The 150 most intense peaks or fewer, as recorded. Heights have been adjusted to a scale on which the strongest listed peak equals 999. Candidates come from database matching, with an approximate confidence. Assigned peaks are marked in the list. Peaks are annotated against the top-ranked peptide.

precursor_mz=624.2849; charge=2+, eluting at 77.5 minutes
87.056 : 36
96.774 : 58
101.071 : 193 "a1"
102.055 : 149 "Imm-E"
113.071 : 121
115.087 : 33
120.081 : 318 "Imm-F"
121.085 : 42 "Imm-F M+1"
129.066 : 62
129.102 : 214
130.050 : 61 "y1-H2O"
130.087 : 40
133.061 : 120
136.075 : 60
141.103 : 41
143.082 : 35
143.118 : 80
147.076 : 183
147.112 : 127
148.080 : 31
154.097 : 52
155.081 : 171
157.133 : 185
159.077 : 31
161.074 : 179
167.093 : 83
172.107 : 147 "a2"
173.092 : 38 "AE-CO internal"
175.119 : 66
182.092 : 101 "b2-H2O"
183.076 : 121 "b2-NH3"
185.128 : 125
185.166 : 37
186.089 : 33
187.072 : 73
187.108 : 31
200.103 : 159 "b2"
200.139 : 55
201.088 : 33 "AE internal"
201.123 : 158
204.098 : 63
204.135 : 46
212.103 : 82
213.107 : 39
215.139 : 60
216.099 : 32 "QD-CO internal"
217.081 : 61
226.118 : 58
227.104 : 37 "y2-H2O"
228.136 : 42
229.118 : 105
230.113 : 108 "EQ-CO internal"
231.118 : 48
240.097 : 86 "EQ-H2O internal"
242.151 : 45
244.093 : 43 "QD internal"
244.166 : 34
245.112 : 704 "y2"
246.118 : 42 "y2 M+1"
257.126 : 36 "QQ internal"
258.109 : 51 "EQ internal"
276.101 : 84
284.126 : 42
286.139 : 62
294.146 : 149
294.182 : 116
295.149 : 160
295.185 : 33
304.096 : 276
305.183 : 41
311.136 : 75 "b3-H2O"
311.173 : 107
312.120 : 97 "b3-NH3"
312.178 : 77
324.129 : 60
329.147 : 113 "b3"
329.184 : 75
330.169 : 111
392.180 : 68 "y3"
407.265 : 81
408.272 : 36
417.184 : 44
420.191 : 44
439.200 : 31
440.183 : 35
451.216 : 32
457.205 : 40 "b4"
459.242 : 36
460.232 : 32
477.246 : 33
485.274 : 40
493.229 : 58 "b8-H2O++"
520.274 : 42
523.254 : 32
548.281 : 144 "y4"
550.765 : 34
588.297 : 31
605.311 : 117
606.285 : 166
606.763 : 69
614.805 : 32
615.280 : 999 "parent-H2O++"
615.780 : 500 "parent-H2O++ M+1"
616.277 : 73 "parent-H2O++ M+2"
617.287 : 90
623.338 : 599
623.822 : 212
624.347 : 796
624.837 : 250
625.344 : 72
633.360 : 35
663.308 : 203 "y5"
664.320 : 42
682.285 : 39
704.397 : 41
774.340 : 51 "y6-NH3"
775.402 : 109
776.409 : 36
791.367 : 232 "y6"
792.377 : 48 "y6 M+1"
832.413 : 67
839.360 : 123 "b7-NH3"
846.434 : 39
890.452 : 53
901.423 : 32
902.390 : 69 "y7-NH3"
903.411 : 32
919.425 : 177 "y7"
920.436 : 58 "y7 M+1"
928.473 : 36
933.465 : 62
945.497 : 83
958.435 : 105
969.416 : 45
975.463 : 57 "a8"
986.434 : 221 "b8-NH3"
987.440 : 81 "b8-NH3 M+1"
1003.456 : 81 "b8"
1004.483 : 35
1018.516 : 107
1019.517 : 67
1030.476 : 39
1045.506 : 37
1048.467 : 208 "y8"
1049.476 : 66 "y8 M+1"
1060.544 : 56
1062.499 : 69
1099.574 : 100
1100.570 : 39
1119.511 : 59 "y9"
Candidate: QAEQQDRFPE
Conf.: 99%
Modified residues: none; Theoretical neutral mass: 1246.5578 Da; Error: -2.1 ppm; Share of listed intensity explained: 42%; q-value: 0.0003; Residues the ladder does not order: P9-E10

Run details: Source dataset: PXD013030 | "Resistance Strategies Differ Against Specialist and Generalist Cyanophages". Experimental condition: organism: Synechococcus; treatment: cyanophage infection. Protease for the digest: trypsin. Mass spectrometer Q Exactive, fragmentation HCD.